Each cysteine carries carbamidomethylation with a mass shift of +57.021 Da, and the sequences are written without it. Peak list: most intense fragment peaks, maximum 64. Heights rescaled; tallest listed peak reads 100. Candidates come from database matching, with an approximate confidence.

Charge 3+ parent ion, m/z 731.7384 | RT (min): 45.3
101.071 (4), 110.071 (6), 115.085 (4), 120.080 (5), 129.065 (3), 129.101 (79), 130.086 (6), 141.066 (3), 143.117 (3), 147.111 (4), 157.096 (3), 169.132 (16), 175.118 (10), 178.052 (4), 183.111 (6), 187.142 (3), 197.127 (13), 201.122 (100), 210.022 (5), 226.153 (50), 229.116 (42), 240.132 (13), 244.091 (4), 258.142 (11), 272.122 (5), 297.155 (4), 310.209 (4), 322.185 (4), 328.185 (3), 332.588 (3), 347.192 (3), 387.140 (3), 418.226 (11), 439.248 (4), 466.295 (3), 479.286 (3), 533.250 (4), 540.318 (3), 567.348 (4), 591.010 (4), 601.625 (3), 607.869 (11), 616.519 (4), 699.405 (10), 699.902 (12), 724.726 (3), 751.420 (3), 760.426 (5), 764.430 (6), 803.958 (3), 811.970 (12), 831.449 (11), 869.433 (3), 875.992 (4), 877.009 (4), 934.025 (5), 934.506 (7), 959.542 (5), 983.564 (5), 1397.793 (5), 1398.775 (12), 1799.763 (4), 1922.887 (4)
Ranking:
- DLVDGAPKPVLEKVAKDAAEK (high, 99%)
Molecular formula: C97H165N25O32
Matched intensity: 57%
Bonds covered: 11 of 20
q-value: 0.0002
Source protein: Large ribosomal subunit protein bL12 (rplL, P41102)
Protein positions: 92-112
Fragment ions:
101.071 4 n/a
110.071 6 n/a
115.085 4 n/a
120.080 5 n/a
129.065 3 n/a
129.101 79 y1-H2O+
130.086 6 y1-NH3+
141.066 3 n/a
143.117 3 n/a
147.111 4 y1+
157.096 3 n/a
169.132 16 n/a
175.118 10 n/a
178.052 4 n/a
183.111 6 n/a
187.142 3 n/a
197.127 13 n/a
201.122 100 a2+
210.022 5 n/a
226.153 50 n/a
229.116 42 b2+
240.132 13 n/a
244.091 4 int DGA
258.142 11 y2-H2O+
272.122 5 int VDG
297.155 4 n/a
310.209 4 int PVL
322.185 4 n/a
328.185 3 b3+
332.588 3 n/a
347.192 3 y3+
387.140 3 n/a
418.226 11 y4+
439.248 4 int PVLE
466.295 3 n/a
479.286 3 n/a
533.250 4 y5+
540.318 3 n/a
567.348 4 int PVLEK
591.010 4 n/a
601.625 3 n/a
607.869 11 n/a
616.519 4 n/a
699.405 10 y13++
699.902 12 y13++ iso1
724.726 3 n/a
751.420 3 n/a
760.426 5 n/a
764.430 6 n/a
803.958 3 n/a
811.970 12 y15++
831.449 11 y8+
869.433 3 n/a
875.992 4 y17++
877.009 4 n/a
934.025 5 n/a
934.506 7 n/a
959.542 5 y9+
983.564 5 n/a
1397.793 5 y13+
1398.775 12 n/a
1799.763 4 n/a
1922.887 4 n/a

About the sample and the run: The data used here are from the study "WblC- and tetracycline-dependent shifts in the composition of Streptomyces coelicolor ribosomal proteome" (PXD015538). The analysed material came from Streptomyces coelicolor A3(2). Experimental condition: strain: A3(2); material: 70S ribosome fraction; genotype: wild type; treatment: untreated. Digestion enzyme: trypsin. Mass spectrometer Q Exactive, fragmentation HCD.